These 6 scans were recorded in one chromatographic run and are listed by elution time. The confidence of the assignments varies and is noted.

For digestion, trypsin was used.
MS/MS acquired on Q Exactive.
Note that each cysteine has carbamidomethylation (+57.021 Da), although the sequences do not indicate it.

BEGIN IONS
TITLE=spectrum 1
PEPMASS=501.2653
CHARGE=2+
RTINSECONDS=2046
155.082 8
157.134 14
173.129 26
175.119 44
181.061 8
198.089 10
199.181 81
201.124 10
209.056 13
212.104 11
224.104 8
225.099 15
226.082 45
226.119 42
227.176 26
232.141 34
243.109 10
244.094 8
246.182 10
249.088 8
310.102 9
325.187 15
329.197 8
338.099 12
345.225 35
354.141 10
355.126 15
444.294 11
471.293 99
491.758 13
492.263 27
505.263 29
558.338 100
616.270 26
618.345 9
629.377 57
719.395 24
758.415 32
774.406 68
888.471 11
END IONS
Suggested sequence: QNEAGGVLGR isolated at M+1 - 99%
Identified fragments: y6 at 558.34, y7 at 629.38, b2-NH3 at 226.08, y1 at 175.12, y3 at 345.23, y2 at 232.14, y8 at 758.42, parent-H2O²⁺ M+1 at 492.26, b2-H2O at 225.10, b3-NH3 at 355.13, parent-H2O²⁺ at 491.76, y4 at 444.29, b2 at 243.11, b3-H2O at 354.14, int(NE) at 244.09

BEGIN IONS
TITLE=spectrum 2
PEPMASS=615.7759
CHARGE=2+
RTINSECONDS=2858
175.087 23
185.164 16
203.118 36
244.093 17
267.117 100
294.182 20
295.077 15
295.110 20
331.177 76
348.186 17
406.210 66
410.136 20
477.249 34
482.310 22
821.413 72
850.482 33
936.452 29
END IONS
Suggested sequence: M(+15.99)FDGSSIAGW(+15.99)K - 40%
Identified fragments: a2 at 267.12, y2-H2O at 331.18, y8 at 821.41, y3 at 406.21, y4 at 477.25, y9 at 936.45, b3 at 410.14, b2 at 295.11

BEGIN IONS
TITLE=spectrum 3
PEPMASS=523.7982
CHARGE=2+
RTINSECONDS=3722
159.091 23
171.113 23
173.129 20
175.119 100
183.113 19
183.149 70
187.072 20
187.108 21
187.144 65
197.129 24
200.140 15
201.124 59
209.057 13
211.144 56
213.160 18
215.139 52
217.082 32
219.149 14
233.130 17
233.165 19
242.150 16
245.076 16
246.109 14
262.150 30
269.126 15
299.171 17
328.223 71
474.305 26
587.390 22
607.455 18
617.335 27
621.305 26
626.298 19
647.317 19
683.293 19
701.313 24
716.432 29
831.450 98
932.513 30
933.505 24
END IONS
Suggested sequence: LTDELVTVR isolated at M+1 - 99%
Identified fragments: y1 at 175.12, a2 at 187.14, b2 at 215.14, y8 at 932.51, y6 at 716.43, y4 at 474.31, b2-H2O at 197.13, y5 at 587.39

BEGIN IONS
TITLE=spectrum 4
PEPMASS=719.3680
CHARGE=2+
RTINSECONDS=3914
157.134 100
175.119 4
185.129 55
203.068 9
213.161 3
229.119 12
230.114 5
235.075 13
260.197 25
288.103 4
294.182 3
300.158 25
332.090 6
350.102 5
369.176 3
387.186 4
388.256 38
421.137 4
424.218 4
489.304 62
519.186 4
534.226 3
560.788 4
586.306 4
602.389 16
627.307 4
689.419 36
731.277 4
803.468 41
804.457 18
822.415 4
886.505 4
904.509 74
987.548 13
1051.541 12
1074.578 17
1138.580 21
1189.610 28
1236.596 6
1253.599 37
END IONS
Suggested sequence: ALDAM(+31.99)TNSITGALK - 90%
Identified fragments: a2 at 157.13, y9 at 904.51, y5 at 489.30, b2 at 185.13, y8 at 803.47, y4 at 388.26, y12 at 1253.60, y7 at 689.42, b3 at 300.16, y2 at 260.20, y11 at 1138.58, y6 at 602.39, int(AM(+31.99)) at 235.08, int(LD) at 229.12, int(TGA) at 230.11, int(DAM(+31.99)) at 350.10, y11-H2O²⁺ at 560.79, y9-H2O at 886.51, y12²⁺ at 627.31, b5 at 534.23

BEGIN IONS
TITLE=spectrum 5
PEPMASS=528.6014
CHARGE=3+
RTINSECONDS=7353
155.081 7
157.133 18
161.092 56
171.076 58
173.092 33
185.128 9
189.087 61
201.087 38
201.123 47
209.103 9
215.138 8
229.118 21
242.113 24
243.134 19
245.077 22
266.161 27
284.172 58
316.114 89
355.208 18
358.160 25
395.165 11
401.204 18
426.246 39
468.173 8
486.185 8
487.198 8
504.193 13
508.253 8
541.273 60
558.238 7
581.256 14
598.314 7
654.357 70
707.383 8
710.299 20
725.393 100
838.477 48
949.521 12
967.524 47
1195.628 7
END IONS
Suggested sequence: unidentified

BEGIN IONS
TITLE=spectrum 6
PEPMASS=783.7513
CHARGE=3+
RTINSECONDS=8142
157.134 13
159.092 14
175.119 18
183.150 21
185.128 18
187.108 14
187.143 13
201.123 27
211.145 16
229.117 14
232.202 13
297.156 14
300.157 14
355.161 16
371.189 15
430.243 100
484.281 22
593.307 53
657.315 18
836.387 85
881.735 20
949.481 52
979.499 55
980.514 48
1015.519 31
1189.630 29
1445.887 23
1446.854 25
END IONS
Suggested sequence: LALDAIQLLGGNGYINEYPTGR isolated at M+1 - 80%; or LALDAIQLLGGN(+0.98)GYINEYPTGR - 10%
The 1 Da shift has two readings: isotope or deamidation.
Identified fragments under the best match: y4 at 430.24, y7 at 836.39, y5 at 593.31, y8 at 949.48, int(LD-CO) at 201.12, b5 at 484.28, y1 at 175.12, b2 at 185.13, y5²⁺ at 297.16, int(ALD) at 300.16, int(LD) at 229.12, a2 at 157.13